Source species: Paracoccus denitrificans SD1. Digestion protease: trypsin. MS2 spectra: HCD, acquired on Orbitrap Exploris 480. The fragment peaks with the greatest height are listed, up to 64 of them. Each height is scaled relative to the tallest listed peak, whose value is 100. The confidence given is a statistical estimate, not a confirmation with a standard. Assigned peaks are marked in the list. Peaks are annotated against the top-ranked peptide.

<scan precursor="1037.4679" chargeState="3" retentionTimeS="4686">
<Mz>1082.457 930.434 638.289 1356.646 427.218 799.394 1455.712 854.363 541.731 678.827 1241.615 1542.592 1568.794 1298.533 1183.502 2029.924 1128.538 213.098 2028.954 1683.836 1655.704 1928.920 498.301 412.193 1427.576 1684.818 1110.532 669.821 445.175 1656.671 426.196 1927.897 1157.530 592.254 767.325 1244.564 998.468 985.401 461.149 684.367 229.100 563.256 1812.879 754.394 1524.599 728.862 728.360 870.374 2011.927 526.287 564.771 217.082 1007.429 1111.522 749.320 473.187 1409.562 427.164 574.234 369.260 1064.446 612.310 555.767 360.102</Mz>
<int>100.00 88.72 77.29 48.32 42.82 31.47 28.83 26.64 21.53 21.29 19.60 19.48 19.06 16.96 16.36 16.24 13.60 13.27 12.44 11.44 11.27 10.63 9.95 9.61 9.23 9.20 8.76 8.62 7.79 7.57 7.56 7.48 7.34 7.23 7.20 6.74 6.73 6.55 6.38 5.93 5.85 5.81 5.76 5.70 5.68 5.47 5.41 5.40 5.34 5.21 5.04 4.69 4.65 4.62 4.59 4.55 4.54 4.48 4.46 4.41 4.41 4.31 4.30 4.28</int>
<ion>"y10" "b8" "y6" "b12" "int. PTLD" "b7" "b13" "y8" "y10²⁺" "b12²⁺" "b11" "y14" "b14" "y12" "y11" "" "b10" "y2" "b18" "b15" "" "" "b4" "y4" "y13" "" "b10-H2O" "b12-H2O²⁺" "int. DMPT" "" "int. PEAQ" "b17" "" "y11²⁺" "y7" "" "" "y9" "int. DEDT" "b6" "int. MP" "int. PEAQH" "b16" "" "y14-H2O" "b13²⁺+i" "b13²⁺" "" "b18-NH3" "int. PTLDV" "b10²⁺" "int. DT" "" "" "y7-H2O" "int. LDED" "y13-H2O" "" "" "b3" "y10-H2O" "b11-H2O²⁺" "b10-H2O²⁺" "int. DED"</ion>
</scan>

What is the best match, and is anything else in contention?
RVLEGEDMPTLDVLDEDTPMSEPEAQHG
Probability correct: 0.99